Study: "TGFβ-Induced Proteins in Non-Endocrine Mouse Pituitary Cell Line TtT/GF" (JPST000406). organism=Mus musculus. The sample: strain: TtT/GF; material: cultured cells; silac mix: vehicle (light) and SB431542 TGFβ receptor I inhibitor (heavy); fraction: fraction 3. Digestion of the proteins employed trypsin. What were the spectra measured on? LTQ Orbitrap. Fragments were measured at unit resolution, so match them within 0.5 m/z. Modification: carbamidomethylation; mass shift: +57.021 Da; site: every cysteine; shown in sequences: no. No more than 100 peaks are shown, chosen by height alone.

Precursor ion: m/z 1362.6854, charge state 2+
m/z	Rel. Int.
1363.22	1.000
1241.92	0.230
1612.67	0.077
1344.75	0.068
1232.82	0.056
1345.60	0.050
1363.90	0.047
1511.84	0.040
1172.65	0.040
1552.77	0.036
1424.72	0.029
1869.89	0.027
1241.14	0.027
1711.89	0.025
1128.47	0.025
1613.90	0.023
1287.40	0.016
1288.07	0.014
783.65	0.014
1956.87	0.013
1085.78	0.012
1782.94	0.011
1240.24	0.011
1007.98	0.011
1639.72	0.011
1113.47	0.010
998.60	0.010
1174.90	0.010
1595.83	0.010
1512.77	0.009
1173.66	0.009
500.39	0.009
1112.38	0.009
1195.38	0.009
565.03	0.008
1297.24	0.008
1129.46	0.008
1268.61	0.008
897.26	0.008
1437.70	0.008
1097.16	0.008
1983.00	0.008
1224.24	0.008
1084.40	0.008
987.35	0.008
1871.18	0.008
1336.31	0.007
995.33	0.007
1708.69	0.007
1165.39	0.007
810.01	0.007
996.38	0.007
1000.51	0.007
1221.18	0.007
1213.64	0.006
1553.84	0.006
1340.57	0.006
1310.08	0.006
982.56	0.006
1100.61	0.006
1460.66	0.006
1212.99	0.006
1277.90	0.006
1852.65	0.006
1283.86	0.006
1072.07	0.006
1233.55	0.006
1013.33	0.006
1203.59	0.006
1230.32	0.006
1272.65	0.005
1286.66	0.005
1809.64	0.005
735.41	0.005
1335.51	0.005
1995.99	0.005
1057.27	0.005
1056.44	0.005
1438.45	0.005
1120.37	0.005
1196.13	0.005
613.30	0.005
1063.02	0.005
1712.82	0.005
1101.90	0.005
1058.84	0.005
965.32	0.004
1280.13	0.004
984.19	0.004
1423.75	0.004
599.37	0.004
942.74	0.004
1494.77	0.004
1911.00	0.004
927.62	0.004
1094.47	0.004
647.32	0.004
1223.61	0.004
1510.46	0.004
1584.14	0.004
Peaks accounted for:
- y4, 500.39
- y5 +I, 613.30
- y7 +GL, 783.65
- y9 +TN, 998.60
- y10 +S, 1085.78
- y11 +S, 1172.65
- y13 +HD, 1424.72
- y14 +S, 1511.84
- y15 +T, 1612.67
- y16 +V, 1711.89
- y17 +A, 1782.94
- y18 +S, 1869.89
- y19 +S, 1956.87
- y21++ +EG, 1072.07
- y22++ +L, 1128.47
- y24++ +PE, 1241.92
- b10, 1013.33
- b12 +VT, 1213.64
- b14 +SH, 1437.70
- b15 +D, 1552.77
- b16 +S, 1639.72
- y15-NH3, 1595.83
- y20-H2O, 1995.99
- y24-H2O++, 1232.82
- b10-H2O, 995.33
- b17-H2O, 1708.69
- a11, 1084.40
- a13, 1272.65
- y11 M+1, 1173.66
- y14 M+1, 1512.77
- b15 M+1, 1553.84
- y16 M+1, 1712.82
Assignment: IEPELEGSSAVTSHDSSTNGLISFIK(+6.02)
Match confidence: 99%
Elemental formula: C111[13C]6H188N30O44
Calculated mass: 2723.3597 Da
Matched intensity: 32%
Cleavages seen: 17 of 25
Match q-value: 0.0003
Species: Mus musculus
Order not shown by the fragments: I1-E2, P3-E4, E6-G7, T18-N19, G20-L21, S23-K26